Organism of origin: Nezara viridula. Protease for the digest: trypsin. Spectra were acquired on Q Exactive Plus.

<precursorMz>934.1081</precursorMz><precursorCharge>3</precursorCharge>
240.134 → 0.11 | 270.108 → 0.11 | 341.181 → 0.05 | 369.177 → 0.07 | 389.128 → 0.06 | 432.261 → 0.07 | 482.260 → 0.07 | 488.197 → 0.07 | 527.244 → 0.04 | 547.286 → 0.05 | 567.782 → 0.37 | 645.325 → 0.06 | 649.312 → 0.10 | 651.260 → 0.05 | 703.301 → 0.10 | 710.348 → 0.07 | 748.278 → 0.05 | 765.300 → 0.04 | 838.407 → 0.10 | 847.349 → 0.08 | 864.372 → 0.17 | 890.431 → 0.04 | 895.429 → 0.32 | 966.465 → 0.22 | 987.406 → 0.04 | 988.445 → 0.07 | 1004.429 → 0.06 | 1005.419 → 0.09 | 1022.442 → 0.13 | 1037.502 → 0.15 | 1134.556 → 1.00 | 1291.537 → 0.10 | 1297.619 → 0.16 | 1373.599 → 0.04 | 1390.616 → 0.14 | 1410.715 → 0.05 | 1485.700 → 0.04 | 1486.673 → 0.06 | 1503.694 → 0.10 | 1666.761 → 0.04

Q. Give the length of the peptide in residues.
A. Peptide length = 27 residues.

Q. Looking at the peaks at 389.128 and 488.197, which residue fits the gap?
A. The residue mass of valine (V) is 99.068, which matches the gap of 99.069.

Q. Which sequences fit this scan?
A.
* SDGEVYNVGTPGDVLYPAAGGAYDWVK, 0.99

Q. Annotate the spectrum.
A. int(PAA) at 240.134 | int(PGD) at 270.108 | int(PGDV) at 369.177 | b4 at 389.128 | y3 at 432.261 | int(PGDVL) at 482.260 | b5 at 488.197 | y4 at 547.286 | y11++ at 567.782 | int(PGDVLY) at 645.325 | y12++ at 649.312 | b6 at 651.260 | y5 at 710.348 | b7-NH3 at 748.278 | b7 at 765.300 | y7 at 838.407 | b8-NH3 at 847.349 | b8 at 864.372 | y8 at 895.429 | y9 at 966.465 | b10-H2O at 1004.429 | b10-NH3 at 1005.419 | b10 at 1022.442 | y10 at 1037.502 | y11 at 1134.556 | b13 at 1291.537 | y12 at 1297.619 | b14 at 1390.616 | b15-NH3 at 1486.673 | b15 at 1503.694 | b16 at 1666.761